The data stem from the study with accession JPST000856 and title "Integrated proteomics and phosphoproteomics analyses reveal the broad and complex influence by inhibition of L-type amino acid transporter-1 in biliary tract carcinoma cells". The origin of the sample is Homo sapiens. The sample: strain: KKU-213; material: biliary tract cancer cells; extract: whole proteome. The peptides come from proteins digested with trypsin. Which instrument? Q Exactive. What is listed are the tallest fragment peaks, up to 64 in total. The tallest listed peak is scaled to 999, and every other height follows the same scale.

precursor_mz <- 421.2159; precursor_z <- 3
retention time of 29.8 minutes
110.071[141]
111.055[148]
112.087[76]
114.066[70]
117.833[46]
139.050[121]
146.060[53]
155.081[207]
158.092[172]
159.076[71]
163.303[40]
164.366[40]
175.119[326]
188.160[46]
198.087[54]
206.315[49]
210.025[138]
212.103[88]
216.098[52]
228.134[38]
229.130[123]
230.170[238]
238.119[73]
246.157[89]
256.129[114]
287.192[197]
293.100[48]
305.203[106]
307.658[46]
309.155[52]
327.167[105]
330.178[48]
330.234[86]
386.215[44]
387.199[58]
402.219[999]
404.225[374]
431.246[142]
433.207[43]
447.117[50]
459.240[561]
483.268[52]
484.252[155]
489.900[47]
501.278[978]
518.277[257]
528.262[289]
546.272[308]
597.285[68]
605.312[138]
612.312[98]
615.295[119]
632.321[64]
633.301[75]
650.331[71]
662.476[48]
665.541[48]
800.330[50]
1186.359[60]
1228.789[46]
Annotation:
175.119,y1
246.157,y2
404.225,y4
501.278,y5
287.192,b1
402.219,b2
459.240,b3
546.272,b4
633.301,b5
158.092,y1-NH3
229.130,y2-NH3
330.178,y3-NH3
386.215,y4-H2O
387.199,y4-NH3
483.268,y5-H2O
484.252,y5-NH3
612.312,y6-NH3
528.262,b4-H2O
615.295,b5-H2O
431.246,a3
518.277,a4
605.312,a5
155.081,internal PG
159.076,internal GT
198.087,internal SQ-H2O
216.098,internal SQ
238.119,internal PGT-H2O
256.129,internal PGT
327.167,internal PGTA
112.087,immonium R-NH3
230.170,whole tag
Match: (+229.16)-GN(+0.98)GSSQPGTAR (confident, 99%)
Mods: a TMT 6/10/11-plex tag on the N-terminus and deamidation on N2
Chemical formula: C47[13C]4H85N16[15N]O20
Calculated mass: 1260.6261 Da
Mass error: -0.2 ppm
Share of listed intensity explained: 77%
Backbone bonds with an ion: 9 of 10
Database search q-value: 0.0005
Source protein: Ras-related protein Rab-21 (RAB21, Q9UL25)
Taxon: Homo sapiens
Observed mass: 1260.626 Da